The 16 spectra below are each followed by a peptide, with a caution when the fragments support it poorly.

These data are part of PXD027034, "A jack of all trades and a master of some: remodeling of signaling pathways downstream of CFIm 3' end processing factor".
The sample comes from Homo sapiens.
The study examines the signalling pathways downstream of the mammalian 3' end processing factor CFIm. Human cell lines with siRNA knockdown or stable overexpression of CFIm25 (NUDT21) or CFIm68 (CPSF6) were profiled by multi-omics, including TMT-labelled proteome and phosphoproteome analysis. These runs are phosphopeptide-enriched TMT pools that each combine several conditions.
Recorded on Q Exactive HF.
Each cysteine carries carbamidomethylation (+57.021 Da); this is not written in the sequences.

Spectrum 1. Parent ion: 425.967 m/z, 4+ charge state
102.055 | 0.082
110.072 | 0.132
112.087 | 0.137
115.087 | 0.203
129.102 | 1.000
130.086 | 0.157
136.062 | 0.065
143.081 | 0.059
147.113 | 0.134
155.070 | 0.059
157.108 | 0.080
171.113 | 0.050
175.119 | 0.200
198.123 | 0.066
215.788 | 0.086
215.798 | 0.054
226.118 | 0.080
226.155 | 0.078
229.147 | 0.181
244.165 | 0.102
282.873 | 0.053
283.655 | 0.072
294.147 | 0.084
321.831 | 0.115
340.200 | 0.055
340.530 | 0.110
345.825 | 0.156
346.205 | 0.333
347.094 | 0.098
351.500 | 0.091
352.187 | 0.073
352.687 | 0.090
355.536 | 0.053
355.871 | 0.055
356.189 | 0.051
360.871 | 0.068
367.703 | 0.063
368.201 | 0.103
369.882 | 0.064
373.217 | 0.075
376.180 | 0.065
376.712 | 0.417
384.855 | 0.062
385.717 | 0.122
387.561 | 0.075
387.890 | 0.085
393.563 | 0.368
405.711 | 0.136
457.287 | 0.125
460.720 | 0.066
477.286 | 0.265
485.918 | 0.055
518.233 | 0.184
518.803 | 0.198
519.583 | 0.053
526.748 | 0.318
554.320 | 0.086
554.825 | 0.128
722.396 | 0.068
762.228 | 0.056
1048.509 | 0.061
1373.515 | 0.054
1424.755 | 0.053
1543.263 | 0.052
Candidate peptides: unidentified

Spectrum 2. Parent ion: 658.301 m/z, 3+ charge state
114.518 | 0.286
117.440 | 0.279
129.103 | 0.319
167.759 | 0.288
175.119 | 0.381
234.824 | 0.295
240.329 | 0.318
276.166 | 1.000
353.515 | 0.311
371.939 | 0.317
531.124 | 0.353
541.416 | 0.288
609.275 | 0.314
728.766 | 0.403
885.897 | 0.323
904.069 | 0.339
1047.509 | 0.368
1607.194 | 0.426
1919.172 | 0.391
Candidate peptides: unknown

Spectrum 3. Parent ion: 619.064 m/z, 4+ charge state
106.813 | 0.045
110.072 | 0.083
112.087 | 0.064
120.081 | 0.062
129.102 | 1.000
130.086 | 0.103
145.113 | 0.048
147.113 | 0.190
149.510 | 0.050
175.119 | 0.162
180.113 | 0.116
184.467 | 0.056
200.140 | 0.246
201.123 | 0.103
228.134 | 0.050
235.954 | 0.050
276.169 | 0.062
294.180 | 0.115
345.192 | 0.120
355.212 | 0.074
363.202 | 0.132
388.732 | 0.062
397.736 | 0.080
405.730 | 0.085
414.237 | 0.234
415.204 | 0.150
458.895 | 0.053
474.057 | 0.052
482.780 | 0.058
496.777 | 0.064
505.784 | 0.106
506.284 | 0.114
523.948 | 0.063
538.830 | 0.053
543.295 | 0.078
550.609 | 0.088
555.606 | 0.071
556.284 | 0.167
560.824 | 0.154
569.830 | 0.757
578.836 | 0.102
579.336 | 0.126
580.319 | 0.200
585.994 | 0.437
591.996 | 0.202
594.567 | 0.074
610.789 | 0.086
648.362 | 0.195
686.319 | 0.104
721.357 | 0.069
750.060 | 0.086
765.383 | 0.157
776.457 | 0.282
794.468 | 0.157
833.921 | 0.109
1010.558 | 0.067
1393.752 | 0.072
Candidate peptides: no confident match

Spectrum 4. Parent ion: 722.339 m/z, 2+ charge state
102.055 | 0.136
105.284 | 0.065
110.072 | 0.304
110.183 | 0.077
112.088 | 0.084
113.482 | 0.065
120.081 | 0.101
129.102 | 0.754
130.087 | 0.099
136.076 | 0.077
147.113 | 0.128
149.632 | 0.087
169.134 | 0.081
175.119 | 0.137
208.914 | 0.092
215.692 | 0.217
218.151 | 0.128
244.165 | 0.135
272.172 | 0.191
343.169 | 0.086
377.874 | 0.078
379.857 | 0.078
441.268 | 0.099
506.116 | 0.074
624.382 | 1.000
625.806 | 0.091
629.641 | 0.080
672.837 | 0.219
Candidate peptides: unassigned

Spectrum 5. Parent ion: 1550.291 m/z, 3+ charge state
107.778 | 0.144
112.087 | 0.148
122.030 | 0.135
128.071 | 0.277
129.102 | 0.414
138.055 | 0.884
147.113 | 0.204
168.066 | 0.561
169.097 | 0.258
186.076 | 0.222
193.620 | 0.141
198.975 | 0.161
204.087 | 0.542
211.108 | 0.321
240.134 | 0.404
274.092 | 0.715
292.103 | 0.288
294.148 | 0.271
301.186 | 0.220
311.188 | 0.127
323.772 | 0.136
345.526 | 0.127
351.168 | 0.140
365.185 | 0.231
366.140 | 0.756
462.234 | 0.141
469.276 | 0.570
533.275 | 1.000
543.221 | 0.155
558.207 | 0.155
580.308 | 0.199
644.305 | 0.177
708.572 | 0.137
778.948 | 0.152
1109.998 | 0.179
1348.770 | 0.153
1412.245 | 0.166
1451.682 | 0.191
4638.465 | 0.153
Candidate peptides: not identified

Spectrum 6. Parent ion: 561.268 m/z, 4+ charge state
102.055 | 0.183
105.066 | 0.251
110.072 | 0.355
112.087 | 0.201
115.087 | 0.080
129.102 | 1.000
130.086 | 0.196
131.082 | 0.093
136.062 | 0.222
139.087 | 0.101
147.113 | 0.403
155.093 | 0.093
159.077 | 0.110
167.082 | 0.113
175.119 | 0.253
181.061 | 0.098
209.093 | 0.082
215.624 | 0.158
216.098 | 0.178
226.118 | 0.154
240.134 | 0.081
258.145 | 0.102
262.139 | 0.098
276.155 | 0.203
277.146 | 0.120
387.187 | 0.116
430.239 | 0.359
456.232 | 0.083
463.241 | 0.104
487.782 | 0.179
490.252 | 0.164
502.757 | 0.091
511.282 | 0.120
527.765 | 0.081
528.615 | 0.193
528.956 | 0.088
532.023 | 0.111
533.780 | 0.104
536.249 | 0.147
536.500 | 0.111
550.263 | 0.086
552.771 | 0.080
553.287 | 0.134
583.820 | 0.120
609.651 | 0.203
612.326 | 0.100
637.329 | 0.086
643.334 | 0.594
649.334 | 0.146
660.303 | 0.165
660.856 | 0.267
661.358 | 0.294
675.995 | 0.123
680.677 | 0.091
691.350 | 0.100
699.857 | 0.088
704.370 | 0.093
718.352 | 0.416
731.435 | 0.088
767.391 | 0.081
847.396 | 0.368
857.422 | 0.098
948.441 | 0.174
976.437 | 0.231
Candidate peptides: no confident match

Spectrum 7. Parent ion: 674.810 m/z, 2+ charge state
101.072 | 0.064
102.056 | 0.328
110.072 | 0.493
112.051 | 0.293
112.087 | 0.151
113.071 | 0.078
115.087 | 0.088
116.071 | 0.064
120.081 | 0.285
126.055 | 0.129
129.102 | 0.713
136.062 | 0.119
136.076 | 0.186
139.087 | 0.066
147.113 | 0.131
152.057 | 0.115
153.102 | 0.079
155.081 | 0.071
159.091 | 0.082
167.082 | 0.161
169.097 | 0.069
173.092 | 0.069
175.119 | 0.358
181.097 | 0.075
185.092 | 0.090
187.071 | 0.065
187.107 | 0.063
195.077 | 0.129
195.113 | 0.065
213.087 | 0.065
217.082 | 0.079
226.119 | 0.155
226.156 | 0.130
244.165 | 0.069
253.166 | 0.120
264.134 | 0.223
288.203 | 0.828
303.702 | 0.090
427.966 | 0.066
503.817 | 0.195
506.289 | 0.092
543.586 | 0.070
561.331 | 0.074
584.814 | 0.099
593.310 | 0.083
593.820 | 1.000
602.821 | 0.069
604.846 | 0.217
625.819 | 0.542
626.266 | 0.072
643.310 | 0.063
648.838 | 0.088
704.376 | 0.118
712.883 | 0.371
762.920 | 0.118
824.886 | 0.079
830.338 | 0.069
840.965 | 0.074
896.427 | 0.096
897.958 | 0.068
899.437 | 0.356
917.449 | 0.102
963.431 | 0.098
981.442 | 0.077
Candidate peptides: unidentified

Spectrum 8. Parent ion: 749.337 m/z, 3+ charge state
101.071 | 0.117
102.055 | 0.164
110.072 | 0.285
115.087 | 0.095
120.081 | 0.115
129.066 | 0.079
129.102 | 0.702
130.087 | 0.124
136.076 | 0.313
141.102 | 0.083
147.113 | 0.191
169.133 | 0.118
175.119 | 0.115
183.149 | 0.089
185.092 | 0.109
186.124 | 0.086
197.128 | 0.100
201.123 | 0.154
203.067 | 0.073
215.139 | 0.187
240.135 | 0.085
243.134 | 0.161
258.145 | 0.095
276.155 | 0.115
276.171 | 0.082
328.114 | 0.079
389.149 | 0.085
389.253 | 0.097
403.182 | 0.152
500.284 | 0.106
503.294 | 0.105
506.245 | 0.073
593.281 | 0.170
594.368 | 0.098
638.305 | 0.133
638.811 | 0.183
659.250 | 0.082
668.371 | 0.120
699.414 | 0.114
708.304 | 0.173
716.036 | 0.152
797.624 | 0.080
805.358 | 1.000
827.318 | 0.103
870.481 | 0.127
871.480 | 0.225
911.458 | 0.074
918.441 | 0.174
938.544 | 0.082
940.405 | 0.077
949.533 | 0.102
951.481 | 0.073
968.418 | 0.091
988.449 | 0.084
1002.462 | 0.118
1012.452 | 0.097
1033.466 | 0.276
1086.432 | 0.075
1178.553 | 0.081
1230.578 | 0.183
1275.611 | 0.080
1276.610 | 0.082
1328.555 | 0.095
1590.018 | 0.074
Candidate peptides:
#1 IETRVS(+79.97)SSCLDLPDSTEEK - 50%
#2 IETRVSSS(+79.97)CLDLPDSTEEK - 20%
#3 IETRVSS(+79.97)SCLDLPDSTEEK - 20%
Identified fragments under the best match:
| m/z | ion |
|---|---|
| 102.055 | imm E |
| 129.102 | y1-H2O |
| 130.087 | y1-NH3 |
| 147.113 | y1 |
| 215.139 | a2 |
| 243.134 | b2 |
| 258.145 | y2-H2O |
| 276.155 | y2 |
| 389.149 | internal-CLD |
| 403.182 | y7 2+ |
| 500.284 | b4 |
| 506.245 | y4 |
| 593.281 | y5 |
| 659.250 | internal-PDSTEE |
| 668.371 | b6-H3PO4 |
| 708.304 | y6 |
| 805.358 | y7 |
| 918.441 | y8 |
| 940.405 | b8 |
| 1033.466 | y9 |
| 1230.578 | b11-H3PO4 |
| 1328.555 | b11 |

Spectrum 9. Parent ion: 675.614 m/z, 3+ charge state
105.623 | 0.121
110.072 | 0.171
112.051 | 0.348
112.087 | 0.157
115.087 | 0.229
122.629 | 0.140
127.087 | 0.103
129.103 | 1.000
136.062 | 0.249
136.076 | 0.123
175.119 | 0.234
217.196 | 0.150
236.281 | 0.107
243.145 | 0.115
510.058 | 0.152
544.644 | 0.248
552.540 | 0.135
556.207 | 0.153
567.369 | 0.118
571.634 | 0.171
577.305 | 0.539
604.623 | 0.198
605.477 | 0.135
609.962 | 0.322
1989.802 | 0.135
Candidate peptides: no reliable match

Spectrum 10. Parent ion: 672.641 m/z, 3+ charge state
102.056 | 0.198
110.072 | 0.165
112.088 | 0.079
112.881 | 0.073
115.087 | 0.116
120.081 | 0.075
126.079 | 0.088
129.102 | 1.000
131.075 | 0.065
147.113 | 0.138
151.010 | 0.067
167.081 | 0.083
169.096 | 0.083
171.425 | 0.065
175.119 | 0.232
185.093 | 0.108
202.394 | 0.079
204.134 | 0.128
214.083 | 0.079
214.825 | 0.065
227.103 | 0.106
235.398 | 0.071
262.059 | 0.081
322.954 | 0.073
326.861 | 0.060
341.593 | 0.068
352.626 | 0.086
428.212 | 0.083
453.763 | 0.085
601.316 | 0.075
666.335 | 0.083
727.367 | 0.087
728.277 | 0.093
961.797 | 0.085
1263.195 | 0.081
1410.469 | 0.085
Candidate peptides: no reliable match

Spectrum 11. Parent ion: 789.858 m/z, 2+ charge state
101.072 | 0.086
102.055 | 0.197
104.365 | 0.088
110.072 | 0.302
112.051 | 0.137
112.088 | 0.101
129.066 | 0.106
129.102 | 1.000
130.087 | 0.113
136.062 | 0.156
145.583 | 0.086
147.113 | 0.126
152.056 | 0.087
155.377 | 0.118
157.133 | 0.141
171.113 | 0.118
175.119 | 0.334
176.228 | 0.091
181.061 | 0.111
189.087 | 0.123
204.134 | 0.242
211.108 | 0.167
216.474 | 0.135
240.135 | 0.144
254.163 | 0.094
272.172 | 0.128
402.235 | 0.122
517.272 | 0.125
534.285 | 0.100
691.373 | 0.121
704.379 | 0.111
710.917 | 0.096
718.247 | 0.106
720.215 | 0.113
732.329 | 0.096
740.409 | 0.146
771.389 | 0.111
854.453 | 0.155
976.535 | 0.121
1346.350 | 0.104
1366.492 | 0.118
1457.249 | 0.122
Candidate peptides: unidentified

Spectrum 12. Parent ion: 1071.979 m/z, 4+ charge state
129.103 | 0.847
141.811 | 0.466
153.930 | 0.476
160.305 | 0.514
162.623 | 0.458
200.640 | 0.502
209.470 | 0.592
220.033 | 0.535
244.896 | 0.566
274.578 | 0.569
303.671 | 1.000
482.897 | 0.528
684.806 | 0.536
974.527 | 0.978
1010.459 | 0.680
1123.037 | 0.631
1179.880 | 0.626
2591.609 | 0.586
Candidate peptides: no reliable match

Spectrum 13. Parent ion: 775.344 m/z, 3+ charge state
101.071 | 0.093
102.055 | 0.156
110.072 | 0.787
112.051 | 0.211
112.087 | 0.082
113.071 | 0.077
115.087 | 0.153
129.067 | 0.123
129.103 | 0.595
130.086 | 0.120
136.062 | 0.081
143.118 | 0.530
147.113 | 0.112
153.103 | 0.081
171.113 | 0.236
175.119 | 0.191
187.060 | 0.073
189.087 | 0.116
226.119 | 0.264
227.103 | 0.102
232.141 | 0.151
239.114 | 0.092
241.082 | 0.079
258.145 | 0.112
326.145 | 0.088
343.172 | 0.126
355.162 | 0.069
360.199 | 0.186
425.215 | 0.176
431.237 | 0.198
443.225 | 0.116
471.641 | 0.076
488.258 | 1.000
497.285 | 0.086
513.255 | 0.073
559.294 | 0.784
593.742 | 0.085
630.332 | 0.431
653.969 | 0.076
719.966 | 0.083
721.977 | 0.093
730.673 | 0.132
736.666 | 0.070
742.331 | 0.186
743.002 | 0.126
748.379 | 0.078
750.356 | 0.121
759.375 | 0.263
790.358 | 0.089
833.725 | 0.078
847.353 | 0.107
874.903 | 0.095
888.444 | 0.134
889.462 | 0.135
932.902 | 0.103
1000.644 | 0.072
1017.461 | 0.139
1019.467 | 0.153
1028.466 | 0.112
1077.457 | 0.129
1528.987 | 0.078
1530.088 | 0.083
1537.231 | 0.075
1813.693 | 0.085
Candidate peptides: no peptide assigned

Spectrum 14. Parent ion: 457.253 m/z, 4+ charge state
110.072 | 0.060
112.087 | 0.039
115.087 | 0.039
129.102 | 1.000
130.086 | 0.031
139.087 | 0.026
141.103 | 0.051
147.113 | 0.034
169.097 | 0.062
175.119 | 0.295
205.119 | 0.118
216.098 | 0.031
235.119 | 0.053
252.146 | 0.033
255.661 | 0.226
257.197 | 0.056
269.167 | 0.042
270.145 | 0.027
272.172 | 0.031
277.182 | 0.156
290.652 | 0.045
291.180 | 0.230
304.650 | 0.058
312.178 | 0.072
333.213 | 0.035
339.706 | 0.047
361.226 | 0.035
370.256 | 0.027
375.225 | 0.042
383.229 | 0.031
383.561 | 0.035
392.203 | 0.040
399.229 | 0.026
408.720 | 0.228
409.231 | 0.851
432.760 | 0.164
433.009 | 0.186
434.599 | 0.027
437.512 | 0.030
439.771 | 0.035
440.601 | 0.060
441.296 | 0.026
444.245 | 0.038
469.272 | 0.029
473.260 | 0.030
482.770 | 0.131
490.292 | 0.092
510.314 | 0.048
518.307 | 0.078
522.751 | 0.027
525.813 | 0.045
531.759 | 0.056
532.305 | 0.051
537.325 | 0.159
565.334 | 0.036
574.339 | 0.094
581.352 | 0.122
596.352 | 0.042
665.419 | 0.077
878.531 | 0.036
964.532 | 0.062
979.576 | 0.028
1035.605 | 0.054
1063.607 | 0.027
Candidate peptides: no reliable match

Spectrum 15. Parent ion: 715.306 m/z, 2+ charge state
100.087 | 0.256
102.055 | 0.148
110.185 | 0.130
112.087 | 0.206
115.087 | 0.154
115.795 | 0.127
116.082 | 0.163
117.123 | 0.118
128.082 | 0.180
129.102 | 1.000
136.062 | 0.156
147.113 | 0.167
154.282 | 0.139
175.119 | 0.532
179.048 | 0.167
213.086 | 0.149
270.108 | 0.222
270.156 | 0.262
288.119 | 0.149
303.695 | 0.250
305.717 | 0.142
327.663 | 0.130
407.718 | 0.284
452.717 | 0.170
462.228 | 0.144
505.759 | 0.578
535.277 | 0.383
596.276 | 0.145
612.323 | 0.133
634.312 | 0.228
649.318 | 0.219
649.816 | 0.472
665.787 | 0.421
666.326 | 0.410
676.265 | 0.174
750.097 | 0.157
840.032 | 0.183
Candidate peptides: no confident match

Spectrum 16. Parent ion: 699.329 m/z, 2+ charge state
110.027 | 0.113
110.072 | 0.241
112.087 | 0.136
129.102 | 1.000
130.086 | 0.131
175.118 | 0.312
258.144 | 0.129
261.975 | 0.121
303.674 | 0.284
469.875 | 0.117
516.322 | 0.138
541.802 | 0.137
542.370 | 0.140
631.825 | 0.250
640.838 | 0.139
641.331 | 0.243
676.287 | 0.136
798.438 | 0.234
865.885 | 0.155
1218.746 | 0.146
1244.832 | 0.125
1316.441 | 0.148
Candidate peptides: no confident match